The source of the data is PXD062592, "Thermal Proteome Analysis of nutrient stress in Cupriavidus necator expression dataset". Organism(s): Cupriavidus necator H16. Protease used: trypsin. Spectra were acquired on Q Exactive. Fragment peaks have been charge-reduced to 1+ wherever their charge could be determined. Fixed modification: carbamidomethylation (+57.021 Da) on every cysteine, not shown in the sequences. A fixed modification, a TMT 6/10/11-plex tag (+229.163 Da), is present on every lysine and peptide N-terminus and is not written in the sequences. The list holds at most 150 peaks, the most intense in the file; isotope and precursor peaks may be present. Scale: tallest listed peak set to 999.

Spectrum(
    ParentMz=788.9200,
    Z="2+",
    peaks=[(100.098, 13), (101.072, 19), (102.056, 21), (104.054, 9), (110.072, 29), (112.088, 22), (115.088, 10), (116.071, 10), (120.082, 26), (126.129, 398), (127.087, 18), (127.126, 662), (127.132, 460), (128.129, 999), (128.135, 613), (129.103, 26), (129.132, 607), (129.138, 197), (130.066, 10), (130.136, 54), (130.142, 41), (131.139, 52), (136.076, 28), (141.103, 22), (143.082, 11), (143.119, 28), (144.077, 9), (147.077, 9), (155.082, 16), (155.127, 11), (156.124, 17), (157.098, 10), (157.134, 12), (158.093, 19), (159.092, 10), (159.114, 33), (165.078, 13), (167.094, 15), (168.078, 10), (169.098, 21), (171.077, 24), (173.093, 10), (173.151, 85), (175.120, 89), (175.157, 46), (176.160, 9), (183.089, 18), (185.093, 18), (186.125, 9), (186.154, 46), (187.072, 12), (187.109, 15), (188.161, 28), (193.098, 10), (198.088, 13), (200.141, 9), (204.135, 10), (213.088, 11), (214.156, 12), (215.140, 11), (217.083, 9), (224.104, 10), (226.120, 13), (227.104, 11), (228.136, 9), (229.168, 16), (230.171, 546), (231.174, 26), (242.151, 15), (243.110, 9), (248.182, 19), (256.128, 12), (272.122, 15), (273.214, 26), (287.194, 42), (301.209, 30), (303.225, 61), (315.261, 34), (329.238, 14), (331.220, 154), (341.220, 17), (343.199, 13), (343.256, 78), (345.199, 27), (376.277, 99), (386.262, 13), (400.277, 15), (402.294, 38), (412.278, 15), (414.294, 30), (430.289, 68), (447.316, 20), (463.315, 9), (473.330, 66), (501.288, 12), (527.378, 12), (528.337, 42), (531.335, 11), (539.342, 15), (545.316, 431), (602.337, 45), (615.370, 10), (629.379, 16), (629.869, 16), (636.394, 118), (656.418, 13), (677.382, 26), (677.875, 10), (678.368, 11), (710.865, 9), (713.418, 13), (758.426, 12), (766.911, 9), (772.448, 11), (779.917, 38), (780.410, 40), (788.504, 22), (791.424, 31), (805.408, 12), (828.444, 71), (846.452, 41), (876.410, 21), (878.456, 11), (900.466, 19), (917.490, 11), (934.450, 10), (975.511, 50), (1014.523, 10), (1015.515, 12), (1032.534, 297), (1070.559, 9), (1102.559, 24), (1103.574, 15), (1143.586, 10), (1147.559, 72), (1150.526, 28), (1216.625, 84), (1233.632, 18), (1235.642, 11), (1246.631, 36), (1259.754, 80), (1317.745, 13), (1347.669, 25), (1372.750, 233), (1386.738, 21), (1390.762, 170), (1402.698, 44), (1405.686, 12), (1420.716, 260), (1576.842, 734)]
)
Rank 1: TVDGPSNKDW
Match probability: 99%
Molecular formula: C64[13C]8H111N15[15N]2O22
Calculated mass: 1575.8299 Da
Error: -2.8 ppm
Explained intensity: 70%
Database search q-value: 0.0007
Protein: Glyceraldehyde-3-phosphate dehydrogenase (gapA, Q0K700)
Position in protein: 186-195
Precursor neutral mass: 1575.825 Da
Fragment matches:
- tag reporter, 128.129
- parent, 1576.842
- tag reporter, 127.126
- tag reporter, 128.135
- tag reporter, 129.132
- intact tag, 230.171
- tag reporter, 127.132
- b3, 545.316
- tag reporter, 126.129
- y7, 1032.534
- b9, 1372.750
- tag reporter, 129.138
- b1, 331.220
- y8, 1147.559
- b2, 430.289
- a1, 303.225
- tag reporter, 130.136
- tag reporter, 131.139
- y6, 975.511
- b4, 602.337
- tag reporter, 130.142
- parent-NH3^2+, 780.410
- a2, 402.294
- parent-H2O^2+, 779.917
- y9, 1246.631
- y4, 791.424
- y3, 677.382
- intact tag 13C, 231.174
- b7, 900.466
- b2-H2O, 412.278
- y7-NH3, 1015.515
- b9-NH3^2+, 678.368
- y5, 878.456
- y7-H2O, 1014.523
- imm W, 159.092
- b9-H2O^2+, 677.875